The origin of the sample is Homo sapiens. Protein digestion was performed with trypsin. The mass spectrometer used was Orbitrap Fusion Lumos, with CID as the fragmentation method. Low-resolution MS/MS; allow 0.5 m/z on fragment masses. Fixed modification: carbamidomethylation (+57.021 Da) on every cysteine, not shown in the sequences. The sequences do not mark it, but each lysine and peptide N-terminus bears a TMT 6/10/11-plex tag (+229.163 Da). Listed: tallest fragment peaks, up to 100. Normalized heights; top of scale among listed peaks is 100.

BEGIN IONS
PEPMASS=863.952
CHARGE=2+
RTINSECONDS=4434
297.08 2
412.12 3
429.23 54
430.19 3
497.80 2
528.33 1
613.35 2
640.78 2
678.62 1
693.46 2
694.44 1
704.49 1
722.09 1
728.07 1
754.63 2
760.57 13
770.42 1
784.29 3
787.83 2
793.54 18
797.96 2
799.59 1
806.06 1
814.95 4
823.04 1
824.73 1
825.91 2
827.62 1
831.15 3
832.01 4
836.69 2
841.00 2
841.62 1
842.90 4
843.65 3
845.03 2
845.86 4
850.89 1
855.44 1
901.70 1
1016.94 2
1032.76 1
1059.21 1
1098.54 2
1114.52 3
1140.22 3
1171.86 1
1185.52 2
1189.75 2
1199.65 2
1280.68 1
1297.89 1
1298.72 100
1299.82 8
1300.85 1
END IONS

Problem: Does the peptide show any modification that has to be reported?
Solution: No modifications to list.

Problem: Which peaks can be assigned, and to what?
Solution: 1298.72 y12 or b11, 429.23 y4 or b3, 1114.52 y10, 412.12 y4-NH3, 1098.54 b9, 1185.52 y11, 613.35 b5, 1199.65 b10

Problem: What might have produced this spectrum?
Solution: AGAIAPCEVTVPAQN
Probability correct: 98%

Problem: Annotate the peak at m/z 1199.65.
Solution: m/z 1199.65 is b10: the first 10 residues (AGAIAPCEVT), charge 1+.

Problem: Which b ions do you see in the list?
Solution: b5, b9 and b10.